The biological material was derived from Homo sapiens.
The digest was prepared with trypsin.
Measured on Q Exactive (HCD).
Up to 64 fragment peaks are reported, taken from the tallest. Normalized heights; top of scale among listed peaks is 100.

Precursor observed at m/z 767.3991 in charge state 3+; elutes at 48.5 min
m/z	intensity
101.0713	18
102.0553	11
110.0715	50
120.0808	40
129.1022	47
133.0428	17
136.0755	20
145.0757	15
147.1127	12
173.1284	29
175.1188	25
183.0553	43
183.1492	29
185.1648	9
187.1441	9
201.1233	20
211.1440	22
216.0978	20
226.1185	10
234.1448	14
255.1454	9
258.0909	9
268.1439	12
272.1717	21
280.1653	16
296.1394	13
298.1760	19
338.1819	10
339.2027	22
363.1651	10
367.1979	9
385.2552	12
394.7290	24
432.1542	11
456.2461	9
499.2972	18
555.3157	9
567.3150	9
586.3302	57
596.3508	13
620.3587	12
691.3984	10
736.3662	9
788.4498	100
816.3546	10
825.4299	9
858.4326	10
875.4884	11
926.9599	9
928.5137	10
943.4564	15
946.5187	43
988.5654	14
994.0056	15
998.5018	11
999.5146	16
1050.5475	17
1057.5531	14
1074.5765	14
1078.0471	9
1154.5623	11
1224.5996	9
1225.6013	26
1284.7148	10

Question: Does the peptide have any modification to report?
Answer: Yes. Present: carbamidomethylation on C8.

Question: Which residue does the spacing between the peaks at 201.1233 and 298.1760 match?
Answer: Here the gap is 97.0527, a match for proline (P) with its residue mass of 97.0528.

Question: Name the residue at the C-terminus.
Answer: K, that is, lysine.

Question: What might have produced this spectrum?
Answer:
  ISPLSSPC[Carbamidomethyl]SSPLQGTPASSLVSK | 99%

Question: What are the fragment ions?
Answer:
147.1127 → y1+
234.1448 → y2+
620.3587 → y6+
691.3984 → y7+
788.4498 → y8+
394.7290 → y8++
946.5187 → y10+
1074.5765 → y11+
1284.7148 → y13+
858.4326 → y17++
201.1233 → b2+
298.1760 → b3+
129.1022 → y1-H2O+
928.5137 → y10-H2O+
1057.5531 → y11-NH3+
280.1653 → b3-H2O+
567.3150 → b6-H2O+
173.1284 → a2+
339.2027 → int(PLQ)
432.1542 → int(SSPC[Carbamidomethyl])
456.2461 → int(PASSL)
555.3157 → int(PASSLV)
101.0713 → immonium Q
133.0428 → immonium C(cam)

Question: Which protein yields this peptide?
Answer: cGMP-inhibited 3',5'-cyclic phosphodiesterase 3A (PDE3A, Q14432), residues 519 to 541.

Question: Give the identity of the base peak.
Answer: The ion at m/z 788.4498 is y8+, corresponding to the last 8 residues (PASSLVSK), charge 1+.